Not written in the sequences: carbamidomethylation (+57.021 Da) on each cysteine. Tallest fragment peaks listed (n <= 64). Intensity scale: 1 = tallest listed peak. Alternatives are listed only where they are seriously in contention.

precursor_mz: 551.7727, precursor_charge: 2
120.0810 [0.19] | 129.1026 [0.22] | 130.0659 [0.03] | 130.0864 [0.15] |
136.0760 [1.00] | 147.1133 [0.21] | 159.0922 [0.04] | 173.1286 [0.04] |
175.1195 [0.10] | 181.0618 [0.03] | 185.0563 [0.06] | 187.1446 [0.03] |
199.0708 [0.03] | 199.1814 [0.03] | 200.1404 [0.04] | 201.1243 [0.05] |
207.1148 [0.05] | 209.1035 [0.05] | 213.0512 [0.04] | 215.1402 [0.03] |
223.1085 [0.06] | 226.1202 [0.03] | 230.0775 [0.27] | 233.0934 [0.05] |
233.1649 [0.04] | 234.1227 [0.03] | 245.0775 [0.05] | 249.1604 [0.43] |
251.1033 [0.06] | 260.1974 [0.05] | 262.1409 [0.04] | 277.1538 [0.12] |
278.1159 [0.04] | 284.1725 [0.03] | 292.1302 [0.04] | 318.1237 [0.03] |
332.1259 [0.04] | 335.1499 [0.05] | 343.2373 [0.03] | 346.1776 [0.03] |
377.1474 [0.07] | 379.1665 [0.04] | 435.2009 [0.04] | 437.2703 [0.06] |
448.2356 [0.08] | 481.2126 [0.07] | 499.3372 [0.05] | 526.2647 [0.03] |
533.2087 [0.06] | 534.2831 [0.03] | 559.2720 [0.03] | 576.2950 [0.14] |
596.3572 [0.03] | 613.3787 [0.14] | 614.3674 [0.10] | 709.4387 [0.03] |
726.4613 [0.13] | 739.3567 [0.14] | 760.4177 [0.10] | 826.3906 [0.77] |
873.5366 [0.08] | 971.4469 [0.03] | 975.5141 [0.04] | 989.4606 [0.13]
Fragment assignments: imm Y 136.08; y6 826.39; a2 249.16; y4 576.30; y5 739.36; y7 989.46; b2 277.15; y1 175.12; y3 448.24; int(YS-CO) 223.11; int(YS) 251.10; int(YS-H2O) 233.09; y2 335.15; int(YQ) 292.13; y2-NH3 318.12; y4-NH3 559.27; y7-H2O 971.45; b3-H2O 346.18
Peptide candidates:
  LYSYQLCR: 99%
Molecular formula: C49H75N13O14S; Error: +2.8 ppm; Measured neutral mass: 1101.531 Da; Order taken from the database: none

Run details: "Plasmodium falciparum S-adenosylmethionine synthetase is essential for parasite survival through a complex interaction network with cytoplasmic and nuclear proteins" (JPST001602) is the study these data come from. Conditions of this sample: organism: Plasmodium falciparum; strain: NF54; extract: streptavidin pull-down of biotinylated proteins; method: nanoLC-MS/MS Orbitrap Exploris 480 DDA positive mode. The protease here was trypsin. Spectra were acquired by HCD fragmentation.